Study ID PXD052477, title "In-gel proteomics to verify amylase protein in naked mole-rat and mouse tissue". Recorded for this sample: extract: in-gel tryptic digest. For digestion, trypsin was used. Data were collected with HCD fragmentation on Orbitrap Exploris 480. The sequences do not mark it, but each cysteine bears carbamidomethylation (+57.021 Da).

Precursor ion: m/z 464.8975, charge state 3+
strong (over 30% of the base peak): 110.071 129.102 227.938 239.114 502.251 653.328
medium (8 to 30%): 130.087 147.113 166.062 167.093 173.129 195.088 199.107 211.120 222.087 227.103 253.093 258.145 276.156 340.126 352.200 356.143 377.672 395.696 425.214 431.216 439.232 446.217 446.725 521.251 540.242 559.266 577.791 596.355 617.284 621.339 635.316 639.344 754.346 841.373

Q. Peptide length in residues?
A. 12 residues long.

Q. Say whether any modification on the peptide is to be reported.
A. Yes. Modification entry: deamidation on Q11.

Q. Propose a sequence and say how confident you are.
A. THLSLSHDPEQ[+0.9840]K (prob. 0.99)

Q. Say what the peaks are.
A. imm. H 110.071, y1-H2O 129.102, y1-NH3 130.087, y1 147.113, internal-PE-CO 199.107, a2 211.120, internal-PE 227.103, b2 239.114, internal-HD 253.093, y2-H2O 258.145, y2 276.156, internal-SHD 340.126, b3 352.200, y6^2 377.672, internal-SLSH 425.214, y11^3 431.216, b4 439.232, b8^2 446.217, y4 502.251, y9^2 521.251, b10^2 559.266, y10^2 577.791, y5 617.284, b6-H2O 621.339, b6 639.344, y6 754.346, y7 841.373